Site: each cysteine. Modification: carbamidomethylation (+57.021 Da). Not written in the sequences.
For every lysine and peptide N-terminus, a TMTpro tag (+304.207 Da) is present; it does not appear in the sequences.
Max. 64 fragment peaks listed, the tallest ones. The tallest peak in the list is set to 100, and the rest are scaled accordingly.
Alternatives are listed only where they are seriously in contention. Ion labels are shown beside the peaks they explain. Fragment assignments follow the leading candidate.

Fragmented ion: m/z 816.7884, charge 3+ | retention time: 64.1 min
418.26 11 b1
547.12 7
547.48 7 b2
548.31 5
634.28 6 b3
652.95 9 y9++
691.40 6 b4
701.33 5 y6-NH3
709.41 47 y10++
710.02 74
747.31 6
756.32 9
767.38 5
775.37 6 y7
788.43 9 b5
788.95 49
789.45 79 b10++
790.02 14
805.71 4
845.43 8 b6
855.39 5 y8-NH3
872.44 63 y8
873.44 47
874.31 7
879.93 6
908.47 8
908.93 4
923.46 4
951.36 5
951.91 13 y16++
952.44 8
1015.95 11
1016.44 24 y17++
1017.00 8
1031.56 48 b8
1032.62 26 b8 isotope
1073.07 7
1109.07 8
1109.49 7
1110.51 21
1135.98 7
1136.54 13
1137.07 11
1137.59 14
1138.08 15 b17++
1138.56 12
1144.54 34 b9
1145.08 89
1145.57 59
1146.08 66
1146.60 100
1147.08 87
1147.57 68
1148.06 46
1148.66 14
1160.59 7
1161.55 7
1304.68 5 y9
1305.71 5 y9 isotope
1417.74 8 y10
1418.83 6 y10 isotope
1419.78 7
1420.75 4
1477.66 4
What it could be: {"IESGPGADIKPGNNMALR": 0.99}
Modifications: only the fixed ones
Elemental formula: C93[13C]14H180N26[15N]4O32S
Calculated mass: 2447.3452 Da
Precursor error: -0.7 ppm
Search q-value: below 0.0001
Species: Streptomyces formicae
Neutral mass: 2447.343 Da

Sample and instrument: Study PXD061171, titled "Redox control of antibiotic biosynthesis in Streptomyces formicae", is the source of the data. Taxonomy: Streptomyces formicae. Sample conditions: material: whole-cell biomass; medium: SFM agar; time: 5 days growth. Digestion enzyme: trypsin. Spectra were acquired by CID fragmentation; the instrument was Orbitrap Eclipse. Low-resolution MS/MS; allow 0.5 m/z on fragment masses.